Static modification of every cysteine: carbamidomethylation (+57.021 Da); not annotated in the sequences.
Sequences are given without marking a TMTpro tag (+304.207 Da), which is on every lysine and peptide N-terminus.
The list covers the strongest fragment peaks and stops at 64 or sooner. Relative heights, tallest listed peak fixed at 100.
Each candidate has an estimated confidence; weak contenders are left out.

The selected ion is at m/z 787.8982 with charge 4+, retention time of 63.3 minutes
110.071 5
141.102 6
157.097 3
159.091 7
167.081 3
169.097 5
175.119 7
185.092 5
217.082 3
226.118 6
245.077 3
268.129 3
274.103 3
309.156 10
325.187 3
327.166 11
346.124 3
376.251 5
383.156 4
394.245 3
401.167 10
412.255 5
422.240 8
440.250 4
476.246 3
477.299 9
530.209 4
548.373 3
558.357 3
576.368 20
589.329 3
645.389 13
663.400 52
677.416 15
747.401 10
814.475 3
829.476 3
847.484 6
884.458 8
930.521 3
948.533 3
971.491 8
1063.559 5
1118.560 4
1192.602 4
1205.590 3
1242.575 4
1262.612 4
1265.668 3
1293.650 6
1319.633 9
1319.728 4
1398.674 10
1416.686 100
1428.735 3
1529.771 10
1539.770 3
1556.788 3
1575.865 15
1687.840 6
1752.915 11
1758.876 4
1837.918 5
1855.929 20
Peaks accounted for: y1 +R = 175.12, y4 +SVD = 476.25, y5 +L = 589.33, y7 +SA = 747.40, y8 +H = 884.46, y9 +S = 971.49, y10 +F = 1118.56, y11 +S = 1205.59, y12 +G = 1262.61, y13 +G = 1319.63, y14 +P = 1416.69, y15 +L = 1529.77, y17 +GT = 1687.84, y18 +A = 1758.88, y19 +P = 1855.93, b1 +A = 376.25, b2 +T = 477.30, b3 +V = 576.37, b4 +S = 663.40, b6 +PS = 847.48, b7 +T = 948.53, b8 +D = 1063.56, b9 +E = 1192.60, b10 +T = 1293.65, y14-H2O = 1398.67, y19-H2O = 1837.92, b3-H2O = 558.36, b4-H2O = 645.39, b6-H2O = 829.48, b7-H2O = 930.52, a3 = 548.37, internal PA-CO = 141.10, internal SP-CO = 157.10, internal SP-H2O = 167.08, internal PA = 169.10, internal SP = 185.09, internal TD = 217.08, internal PAG = 226.12, internal DE = 245.08, internal LPGG = 325.19, internal TPAG = 327.17, internal TDE = 346.12, internal PSTD = 401.17, internal PAGTL = 440.25, internal PSTDE = 530.21, Imm-H = 110.07
Putative IDs:
1. ATVSPSTDETPAGTLPGGSFSHSALSVDR - 0.99
PTMs: only the fixed ones | Precursor error: -0.3 ppm | Matched intensity: 80% | Backbone bonds with an ion: 23 of 28 | Neutral mass: 3147.564 Da | Residues whose order the peaks leave open: P5-S6, G13-T14, S23-A24, S26-D28

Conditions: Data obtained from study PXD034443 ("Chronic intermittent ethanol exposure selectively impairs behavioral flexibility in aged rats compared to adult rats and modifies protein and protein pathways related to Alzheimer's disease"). The sample material stems from Rattus norvegicus. Recorded for this sample: material: hippocampus; time: young adult (8 weeks old at start); tmt mix: ethanol gavage and water gavage rats; fraction: 19. Proteins were digested with trypsin. Acquired on Q Exactive HF.